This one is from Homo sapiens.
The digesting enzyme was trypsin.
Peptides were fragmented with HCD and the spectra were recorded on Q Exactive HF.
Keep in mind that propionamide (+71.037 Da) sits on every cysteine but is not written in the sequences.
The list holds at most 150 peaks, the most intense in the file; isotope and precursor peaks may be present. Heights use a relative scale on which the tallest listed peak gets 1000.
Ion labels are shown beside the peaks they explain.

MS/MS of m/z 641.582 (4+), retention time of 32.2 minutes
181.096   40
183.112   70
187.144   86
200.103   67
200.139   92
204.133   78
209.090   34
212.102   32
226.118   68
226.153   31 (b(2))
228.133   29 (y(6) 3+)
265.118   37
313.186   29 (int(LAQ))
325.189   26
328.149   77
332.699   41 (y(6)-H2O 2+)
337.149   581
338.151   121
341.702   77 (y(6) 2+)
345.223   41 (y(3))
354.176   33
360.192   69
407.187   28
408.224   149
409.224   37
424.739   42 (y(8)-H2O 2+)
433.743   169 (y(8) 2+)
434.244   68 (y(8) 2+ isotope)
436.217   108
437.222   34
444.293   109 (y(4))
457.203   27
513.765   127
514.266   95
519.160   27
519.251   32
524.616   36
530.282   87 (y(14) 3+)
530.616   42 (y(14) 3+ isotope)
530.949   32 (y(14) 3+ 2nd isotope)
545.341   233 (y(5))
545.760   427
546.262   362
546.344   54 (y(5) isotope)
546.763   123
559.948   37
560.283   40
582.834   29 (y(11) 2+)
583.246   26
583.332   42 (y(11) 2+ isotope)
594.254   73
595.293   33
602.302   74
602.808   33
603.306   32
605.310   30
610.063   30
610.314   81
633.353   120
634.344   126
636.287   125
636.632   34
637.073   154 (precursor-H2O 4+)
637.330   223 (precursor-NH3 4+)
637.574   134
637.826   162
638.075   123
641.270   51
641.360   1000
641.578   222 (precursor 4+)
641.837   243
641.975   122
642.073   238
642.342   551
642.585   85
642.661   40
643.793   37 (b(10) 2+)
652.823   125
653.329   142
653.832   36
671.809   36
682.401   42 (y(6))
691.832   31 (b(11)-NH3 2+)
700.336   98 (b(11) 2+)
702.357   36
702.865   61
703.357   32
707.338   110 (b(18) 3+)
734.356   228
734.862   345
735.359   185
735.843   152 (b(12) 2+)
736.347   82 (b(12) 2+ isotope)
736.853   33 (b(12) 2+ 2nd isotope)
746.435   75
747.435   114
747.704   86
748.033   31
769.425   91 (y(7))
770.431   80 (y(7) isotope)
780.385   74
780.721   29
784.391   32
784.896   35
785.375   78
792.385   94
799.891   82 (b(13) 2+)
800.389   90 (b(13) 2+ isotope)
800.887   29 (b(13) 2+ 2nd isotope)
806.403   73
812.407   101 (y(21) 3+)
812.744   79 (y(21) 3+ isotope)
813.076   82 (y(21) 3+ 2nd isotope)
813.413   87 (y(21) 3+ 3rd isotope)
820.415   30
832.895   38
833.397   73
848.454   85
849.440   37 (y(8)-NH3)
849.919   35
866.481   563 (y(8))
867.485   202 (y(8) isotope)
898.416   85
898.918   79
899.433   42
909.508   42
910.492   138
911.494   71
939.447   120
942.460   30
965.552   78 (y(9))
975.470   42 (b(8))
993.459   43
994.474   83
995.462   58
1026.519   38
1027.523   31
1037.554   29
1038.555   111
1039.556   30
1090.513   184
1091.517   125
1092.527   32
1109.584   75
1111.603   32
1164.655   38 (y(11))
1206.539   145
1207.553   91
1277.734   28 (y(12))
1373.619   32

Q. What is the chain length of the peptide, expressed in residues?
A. 22 residues in total.

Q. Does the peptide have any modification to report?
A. No modification to report.

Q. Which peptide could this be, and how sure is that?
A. KPVDEYKDCHLAQVPSHTVVAR
Estimated probability: 0.99

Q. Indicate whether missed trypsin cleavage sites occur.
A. The missed-cleavage count is 1, with no cut after K7.